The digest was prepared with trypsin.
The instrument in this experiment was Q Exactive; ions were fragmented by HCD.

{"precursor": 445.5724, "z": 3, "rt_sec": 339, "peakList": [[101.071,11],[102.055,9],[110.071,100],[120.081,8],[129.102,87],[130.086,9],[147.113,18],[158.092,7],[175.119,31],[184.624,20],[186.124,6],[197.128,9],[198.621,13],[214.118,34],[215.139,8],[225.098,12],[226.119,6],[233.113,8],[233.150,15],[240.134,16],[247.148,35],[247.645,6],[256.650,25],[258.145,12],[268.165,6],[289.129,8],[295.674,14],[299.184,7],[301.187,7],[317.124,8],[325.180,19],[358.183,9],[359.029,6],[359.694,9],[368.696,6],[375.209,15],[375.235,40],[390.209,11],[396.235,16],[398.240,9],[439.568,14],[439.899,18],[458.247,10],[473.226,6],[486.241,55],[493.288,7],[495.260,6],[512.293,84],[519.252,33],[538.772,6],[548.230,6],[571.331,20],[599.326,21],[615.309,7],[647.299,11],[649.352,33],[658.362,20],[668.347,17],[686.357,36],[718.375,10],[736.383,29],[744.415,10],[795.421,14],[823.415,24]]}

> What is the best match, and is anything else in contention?
RGGSQLSHHSLR
Conf.: firm, 99%
Competing matches: -

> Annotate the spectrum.
101.071	Q immonium
110.071	H immonium
158.092	y_1-NH3
175.119	y_1
225.098	int. SH
247.645	y_4-H2O^2
256.650	y_4^2
325.180	y_5^2
358.183	b_4
359.694	y_6-H2O^2
368.696	y_6^2
375.235	y_3
439.568	precursor-H2O^3
439.899	precursor-NH3^3
458.247	a_5
486.241	b_5
512.293	y_4
571.331	a_6
599.326	b_6
649.352	y_5
658.362	a_7
668.347	b_7-H2O
686.357	b_7
718.375	y_6-H2O
736.383	y_6
795.421	a_8
823.415	b_8

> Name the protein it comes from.
Isoform 11 of Sorbin and SH3 domain-containing protein 1 (SORBS1, Q9BX66-11), residues 1163 to 1174.

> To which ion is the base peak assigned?
m/z 110.071 = H immonium; the immonium ion of histidine.